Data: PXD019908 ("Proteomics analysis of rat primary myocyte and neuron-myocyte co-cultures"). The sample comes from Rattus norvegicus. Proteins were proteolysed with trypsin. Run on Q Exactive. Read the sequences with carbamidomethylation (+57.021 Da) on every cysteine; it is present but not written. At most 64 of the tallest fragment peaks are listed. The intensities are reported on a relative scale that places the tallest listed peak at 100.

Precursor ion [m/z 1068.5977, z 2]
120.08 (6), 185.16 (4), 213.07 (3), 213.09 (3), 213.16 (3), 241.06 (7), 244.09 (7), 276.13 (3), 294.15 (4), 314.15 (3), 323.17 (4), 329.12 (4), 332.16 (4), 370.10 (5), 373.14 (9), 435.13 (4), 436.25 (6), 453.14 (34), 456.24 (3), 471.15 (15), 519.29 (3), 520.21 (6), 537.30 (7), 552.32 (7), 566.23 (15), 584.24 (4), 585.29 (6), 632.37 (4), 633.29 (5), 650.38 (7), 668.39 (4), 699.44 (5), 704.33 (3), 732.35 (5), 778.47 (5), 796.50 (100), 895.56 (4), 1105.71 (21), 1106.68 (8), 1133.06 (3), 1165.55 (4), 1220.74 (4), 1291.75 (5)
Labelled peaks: 699.44 = y6, 796.50 = y7 +P, 895.56 = y8 +V, 1105.71 = y10 +PL, 1220.74 = y11 +D, 1291.75 = y12 +A, 213.16 = b2 +LV, 456.24 = b4 +DQ, 585.29 = b5 +E, 732.35 = b6 +F, 778.47 = y7-H2O, 185.16 = a2, 213.09 = int(DP), 244.09 = int(DQ), 323.17 = int(PPQ), 373.14 = int(DQE), 436.25 = int(PPQL), 537.30 = int(PPQLT), 632.37 = int(PLVPPQ), 650.38 = int(PPQLTI), 120.08 = F immonium
Candidate sequences:
* LVDQEFLADPLVPPQLTIK: confident
Precursor error: -3.3 ppm | Matched intensity: 59% | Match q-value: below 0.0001 | Measured neutral mass: 2135.181 Da | Stretches of unproven order: L1-V2, D3-Q4, P10-L11, P14-K19